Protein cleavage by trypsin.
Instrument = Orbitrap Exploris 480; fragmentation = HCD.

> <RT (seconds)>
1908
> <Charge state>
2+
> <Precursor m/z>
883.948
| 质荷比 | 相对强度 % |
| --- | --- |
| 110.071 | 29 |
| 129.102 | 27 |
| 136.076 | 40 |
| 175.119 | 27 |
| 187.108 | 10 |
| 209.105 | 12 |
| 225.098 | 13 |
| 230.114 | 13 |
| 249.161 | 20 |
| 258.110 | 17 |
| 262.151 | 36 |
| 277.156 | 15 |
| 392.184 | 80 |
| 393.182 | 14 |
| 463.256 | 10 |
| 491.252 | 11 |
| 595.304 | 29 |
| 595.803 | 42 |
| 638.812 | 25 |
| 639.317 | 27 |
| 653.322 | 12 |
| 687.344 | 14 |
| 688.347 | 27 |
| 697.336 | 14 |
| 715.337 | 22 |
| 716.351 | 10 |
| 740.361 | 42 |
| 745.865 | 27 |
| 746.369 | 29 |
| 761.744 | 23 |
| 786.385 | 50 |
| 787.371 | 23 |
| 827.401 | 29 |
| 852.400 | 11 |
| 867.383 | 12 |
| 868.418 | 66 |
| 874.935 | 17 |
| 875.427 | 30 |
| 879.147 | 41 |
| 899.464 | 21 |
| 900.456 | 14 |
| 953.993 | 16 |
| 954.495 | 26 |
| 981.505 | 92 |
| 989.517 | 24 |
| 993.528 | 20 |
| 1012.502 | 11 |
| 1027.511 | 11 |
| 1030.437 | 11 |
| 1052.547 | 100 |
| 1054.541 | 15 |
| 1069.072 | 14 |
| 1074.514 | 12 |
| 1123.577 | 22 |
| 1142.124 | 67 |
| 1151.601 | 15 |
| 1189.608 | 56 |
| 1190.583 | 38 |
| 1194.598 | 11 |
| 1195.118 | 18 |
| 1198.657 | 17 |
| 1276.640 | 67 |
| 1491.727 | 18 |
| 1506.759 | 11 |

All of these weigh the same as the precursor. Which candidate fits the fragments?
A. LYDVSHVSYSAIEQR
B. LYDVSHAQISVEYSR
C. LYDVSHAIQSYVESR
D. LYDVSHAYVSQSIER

LYDVSHAIQSYVESR, option C. Matched b and y ions by option: 13 for A, 19 for B, 22 for C and 15 for D.

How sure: 99%
Assigned peaks: 110.071 imm H, 136.076 imm Y, 175.119 y1, 187.108 int. VS, 209.105 int. HA, 225.098 int. SH, 249.161 a2, 262.151 y2, 277.156 b2, 392.184 b3, 463.256 a4, 491.252 b4, 595.304 y10++, 595.803 y10++ 13C, 638.812 y11++, 639.317 b11++, 653.322 y5, 687.344 a6, 688.347 y12++, 697.336 b6-H2O, 715.337 b6, 740.361 y6, 745.865 y13++, 746.369 y13++ 13C, 786.385 b7, 827.401 y14++, 868.418 y7, 874.935 parent-H2O++, 875.427 parent-NH3++, 899.464 b8, 981.505 y8, 1027.511 b9, 1052.547 y9, 1189.608 y10, 1276.640 y11